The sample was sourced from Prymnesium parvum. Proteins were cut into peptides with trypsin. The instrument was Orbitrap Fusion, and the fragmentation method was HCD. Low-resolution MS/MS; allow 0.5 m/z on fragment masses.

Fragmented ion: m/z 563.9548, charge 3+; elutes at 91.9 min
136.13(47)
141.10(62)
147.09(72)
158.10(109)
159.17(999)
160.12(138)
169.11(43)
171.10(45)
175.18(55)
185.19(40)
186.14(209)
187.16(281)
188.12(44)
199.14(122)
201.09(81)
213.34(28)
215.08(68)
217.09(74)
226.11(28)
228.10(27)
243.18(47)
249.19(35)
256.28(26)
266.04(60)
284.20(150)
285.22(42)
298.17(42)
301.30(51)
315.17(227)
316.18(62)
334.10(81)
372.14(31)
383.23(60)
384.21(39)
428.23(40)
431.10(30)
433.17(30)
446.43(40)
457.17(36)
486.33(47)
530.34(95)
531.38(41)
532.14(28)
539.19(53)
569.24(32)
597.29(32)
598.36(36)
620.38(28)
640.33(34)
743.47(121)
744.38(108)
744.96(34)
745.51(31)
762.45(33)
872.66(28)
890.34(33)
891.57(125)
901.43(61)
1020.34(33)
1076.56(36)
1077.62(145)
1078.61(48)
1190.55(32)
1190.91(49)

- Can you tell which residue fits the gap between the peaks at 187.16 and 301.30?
  Observed 114.14, residue mass 114.04, matched to asparagine (N).

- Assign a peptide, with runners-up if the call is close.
  #1 SVNAELGEFGGVFVHK - near certain

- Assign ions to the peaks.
    147.09 y1 +K
  284.20 y2 +H
  383.23 y3 +V
  530.34 y4 +F
  315.17 y5++ +V
  743.47 y7 +GG
  1076.56 y10 +GEF
  187.16 b2 +SV
  301.30 b3 +N
  169.11 b2-H2O
  597.29 b6-NH3
  159.17 a2

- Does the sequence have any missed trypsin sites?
  No.